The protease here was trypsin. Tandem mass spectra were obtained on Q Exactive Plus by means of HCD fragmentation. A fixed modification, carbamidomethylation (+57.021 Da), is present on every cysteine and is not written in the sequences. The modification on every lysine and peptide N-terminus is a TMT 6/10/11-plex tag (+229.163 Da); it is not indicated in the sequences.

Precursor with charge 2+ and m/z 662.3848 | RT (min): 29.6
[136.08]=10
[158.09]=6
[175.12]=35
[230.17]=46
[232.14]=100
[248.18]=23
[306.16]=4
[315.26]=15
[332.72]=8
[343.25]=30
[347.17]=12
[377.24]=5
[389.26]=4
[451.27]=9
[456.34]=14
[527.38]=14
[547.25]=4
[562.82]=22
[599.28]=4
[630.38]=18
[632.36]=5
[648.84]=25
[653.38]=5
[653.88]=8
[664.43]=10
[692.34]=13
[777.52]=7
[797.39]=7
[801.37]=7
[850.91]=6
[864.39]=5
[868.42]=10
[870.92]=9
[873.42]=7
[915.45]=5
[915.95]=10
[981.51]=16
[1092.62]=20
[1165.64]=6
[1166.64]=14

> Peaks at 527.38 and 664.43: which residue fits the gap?
Here the gap is 137.05, a match for histidine (H) with its residue mass of 137.06.

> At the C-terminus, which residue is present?
Arginine, R.

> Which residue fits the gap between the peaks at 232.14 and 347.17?
The separation is 115.03, consistent with aspartate (D) at residue mass 115.03.

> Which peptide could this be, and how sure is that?
ILAHLAEDGR (confident, 99%)

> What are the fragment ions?
175.12: y1, 232.14: y2, 347.17: y3, 547.25: y5, 797.39: y7, 868.42: y8, 981.51: y9, 343.25: b1, 456.34: b2, 527.38: b3, 664.43: b4, 777.52: b5, 389.26: b5(2+), 1092.62: b8, 158.09: y1-17, 315.26: a1, 653.38: p-18(2+), 230.17: tag ion, 653.88: p-18(2+) iso1

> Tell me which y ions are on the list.
y1, y2, y3, y5, y7, y8 and y9.

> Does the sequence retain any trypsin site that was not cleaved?
No, none.

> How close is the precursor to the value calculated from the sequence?
m/z (calc) = 662.3827; error = +3.1 ppm.

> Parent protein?
UDP-N-acetylmuramoyl-tripeptide--D-alanyl-D-alanine ligase (murF, A0ABX6NGI0), residues 213 to 222.